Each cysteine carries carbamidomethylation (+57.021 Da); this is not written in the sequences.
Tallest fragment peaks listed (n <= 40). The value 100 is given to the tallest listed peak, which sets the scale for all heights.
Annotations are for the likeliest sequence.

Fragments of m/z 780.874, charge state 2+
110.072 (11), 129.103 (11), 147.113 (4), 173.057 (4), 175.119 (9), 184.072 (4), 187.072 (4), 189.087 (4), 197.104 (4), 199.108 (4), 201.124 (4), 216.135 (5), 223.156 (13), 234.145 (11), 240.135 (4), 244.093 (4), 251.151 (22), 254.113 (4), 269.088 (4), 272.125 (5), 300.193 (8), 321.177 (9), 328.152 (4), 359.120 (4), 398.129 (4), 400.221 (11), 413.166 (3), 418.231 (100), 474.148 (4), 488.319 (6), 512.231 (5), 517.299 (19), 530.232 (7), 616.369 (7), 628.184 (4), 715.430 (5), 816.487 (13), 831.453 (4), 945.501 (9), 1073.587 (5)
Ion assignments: y1 +K 147.113 | y2 +S 234.145 | y3 +S 321.177 | y4 +P 418.231 | y5 +V 517.299 | y6 +V 616.369 | y7 +V 715.430 | y8 +T 816.487 | b2 +GD 173.057 | y1-H2O 129.103 | y2-H2O 216.135 | y4-H2O 400.221 | b4-H2O 269.088 | b5-H2O 398.129 | b7-H2O 628.184 | GE internal 187.072 | VT internal 201.124 | GGE internal 244.093 | PSS-H2O internal 254.113 | PSS internal 272.125 | VTV internal 300.193 | DGGE internal 359.120
Likeliest peptide: GDGGEDDVTVVVPSSK
How sure: 0.99
Modified residues: none
Molecular formula: C64H105N17O28
Calculated monoisotopic mass: 1559.7315 Da
Cleavages seen: 9 of 15
From protein: Branched-chain-amino-acid aminotransferase (NCU00792, Q7SFT9)
Taxon: Neurospora crassa
Observed mass: 1559.733 Da
Order not fixed by the main ion series: G1-D2, G3-V8

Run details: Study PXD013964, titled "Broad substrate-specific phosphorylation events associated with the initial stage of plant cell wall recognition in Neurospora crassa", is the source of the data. Source organism: Neurospora crassa. Experimental condition: strain: FGSC 2489; genotype: wild type; medium: Vogel's salts, pre-grown on 2% sucrose; treatment: cellobiose; dose: 0.5%; time: 2 minute. Peptides were generated by digestion with trypsin. MS used: Q Exactive.